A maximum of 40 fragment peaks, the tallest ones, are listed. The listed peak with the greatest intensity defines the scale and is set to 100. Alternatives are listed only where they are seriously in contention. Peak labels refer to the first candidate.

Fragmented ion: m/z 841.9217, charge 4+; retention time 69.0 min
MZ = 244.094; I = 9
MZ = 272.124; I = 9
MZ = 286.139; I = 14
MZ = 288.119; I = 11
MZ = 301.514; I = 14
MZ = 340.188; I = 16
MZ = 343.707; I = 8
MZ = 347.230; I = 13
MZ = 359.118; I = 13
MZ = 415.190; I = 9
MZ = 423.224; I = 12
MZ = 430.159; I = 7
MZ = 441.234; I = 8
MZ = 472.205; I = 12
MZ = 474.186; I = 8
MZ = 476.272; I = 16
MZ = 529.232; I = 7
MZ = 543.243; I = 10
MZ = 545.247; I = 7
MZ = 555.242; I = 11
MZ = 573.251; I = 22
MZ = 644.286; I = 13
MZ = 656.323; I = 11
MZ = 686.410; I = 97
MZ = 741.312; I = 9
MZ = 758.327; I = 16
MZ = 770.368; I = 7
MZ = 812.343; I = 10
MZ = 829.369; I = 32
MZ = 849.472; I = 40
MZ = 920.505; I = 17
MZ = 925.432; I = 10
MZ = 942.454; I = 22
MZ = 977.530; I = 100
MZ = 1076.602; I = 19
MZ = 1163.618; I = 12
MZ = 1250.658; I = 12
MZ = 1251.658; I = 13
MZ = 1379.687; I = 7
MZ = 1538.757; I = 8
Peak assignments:
m/z 347.230: y3
m/z 476.272: y4
m/z 686.410: y6
m/z 343.707: y6++
m/z 849.472: y7
m/z 920.505: y8
m/z 977.530: y9
m/z 1076.602: y10
m/z 1163.618: y11
m/z 1250.658: y12
m/z 1379.687: y13
m/z 272.124: b3
m/z 474.186: b5
m/z 573.251: b6
m/z 644.286: b7
m/z 758.327: b8
m/z 829.369: b9
m/z 942.454: b10
m/z 1538.757: y31-NH3++
m/z 555.242: b6-H2O
m/z 741.312: b8-NH3
m/z 812.343: b9-NH3
m/z 925.432: b10-NH3
m/z 244.094: internal DGA
m/z 286.139: internal DVA
m/z 288.119: internal EAS
m/z 340.188: internal PIE
m/z 359.118: internal DGAD
m/z 441.234: internal PIET
m/z 1251.658: y12 13C
Best candidate: AEASDVANAILDGADAVMLSAESSVGAYPIETVK
Probability: 99%
PTMs: none | Calculated mass: 3363.6392 Da | Bonds covered: 17 of 33 | From protein: Pyruvate kinase (pyk, A0ABY6IF33) | Protein positions: 290-323 | Protein's organism: Streptomyces peucetius | Order not fixed by the main ion series: A1-A3, S4-D5, L11-A21, P29-I30, T32-K34

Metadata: Biological source: Streptomyces peucetius subsp. caesius. Digestion of the proteins employed trypsin. For these measurements the instrument was Q Exactive HF and fragmentation was done by HCD.